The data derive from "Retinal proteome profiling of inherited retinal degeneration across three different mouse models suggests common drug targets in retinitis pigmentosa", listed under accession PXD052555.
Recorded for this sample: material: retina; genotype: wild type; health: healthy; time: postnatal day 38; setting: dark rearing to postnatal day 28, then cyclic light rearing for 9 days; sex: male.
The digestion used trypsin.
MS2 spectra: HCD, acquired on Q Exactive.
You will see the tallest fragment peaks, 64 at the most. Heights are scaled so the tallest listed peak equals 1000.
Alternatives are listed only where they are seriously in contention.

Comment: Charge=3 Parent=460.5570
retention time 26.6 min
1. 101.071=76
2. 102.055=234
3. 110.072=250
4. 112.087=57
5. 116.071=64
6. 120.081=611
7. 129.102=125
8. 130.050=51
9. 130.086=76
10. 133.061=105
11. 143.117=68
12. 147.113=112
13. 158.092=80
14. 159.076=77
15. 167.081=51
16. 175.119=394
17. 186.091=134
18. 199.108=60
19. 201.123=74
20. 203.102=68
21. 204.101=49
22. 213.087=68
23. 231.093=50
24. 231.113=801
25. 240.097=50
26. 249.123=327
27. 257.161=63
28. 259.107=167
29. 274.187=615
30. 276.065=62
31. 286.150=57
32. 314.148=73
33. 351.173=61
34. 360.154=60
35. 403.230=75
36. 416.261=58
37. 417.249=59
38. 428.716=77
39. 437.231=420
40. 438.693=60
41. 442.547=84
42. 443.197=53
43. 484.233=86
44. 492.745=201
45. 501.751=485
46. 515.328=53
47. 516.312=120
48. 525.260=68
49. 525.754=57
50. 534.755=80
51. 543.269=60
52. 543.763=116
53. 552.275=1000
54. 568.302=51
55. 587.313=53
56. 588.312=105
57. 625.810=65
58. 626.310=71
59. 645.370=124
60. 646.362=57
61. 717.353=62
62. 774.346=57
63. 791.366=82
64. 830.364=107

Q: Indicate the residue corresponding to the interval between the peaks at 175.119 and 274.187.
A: The gap comes to 99.068. The residue that fits is valine (V), residue mass 99.068.

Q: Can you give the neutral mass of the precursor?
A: The value is 1378.649 Da, the product of (m/z − 1.00728) and 3.

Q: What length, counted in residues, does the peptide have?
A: Its length is 11 residues.

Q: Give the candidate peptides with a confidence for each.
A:
  EFTEREQGEVR | 99%

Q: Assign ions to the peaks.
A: 552.275 y9++, 274.187 y2, 120.081 immonium F, 501.751 y8++, 437.231 y7++, 175.119 y1, 249.123 a2, 102.055 a1, 492.745 y8-H2O++, 259.107 b2-H2O, 543.763 y9-NH3++, 588.312 y5, 158.092 y1-NH3, 428.716 y7-NH3++, 101.071 immonium Q, 403.230 y3, 626.310 y10++ iso1, 625.810 y10++, 257.161 y2-NH3, 717.353 y6, 360.154 b3-H2O, 543.269 y9-H2O++, 112.087 immonium R-NH3, 286.150 int ER, 774.346 b6-H2O

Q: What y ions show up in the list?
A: y1, y2, y3, y5, y6, y7, y8, y9 and y10.

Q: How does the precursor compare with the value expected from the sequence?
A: We calculate m/z 460.5565, so the error is +1.1 ppm.

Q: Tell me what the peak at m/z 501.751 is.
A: You are looking at y8++ at m/z 501.751, which corresponds to the last 8 residues (EREQGEVR), charge 2+.